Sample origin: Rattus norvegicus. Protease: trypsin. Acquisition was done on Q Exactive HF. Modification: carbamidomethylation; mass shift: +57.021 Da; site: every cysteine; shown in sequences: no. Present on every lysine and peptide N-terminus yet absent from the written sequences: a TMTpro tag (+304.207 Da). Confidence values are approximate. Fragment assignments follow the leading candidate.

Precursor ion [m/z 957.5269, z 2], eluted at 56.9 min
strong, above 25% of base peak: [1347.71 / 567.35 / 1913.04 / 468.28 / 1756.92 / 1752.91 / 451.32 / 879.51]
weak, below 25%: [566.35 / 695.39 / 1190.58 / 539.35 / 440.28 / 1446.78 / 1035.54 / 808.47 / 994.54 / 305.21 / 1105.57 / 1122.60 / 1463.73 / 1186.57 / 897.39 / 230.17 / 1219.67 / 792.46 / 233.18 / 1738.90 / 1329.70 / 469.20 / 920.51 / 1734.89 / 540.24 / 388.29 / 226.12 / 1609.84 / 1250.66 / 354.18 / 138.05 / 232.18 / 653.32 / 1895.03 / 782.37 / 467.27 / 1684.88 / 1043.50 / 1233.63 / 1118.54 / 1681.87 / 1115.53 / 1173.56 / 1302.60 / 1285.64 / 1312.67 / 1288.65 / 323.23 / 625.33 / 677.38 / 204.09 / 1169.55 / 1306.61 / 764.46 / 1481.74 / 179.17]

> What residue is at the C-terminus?
Residue: lysine (K).

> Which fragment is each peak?
226.12: internal-PQ | 305.21: cleaved tag | 354.18: internal-PQQ | 440.28: a1 | 451.32: y1 | 468.28: b1 | 469.20: internal-PQQD | 539.35: a2 | 540.24: internal-PQQDA | 566.35: y2 | 567.35: b2 | 653.32: internal-PQQDAL | 677.38: y3-H2O | 695.39: y3 | 764.46: a4 | 792.46: b4 | 808.47: y4 | 879.51: y5 | 920.51: b5 | 994.54: y6 | 1035.54: b6 | 1105.57: y7-NH3 | 1122.60: y7 | 1219.67: b8 | 1233.63: y8-NH3 | 1250.66: y8 | 1329.70: y9-H2O | 1347.71: y9 | 1446.78: y10 | 1463.73: b10

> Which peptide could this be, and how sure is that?
YVPQQDALEDK (almost certain)

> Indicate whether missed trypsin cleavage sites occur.
Missed cleavages: none.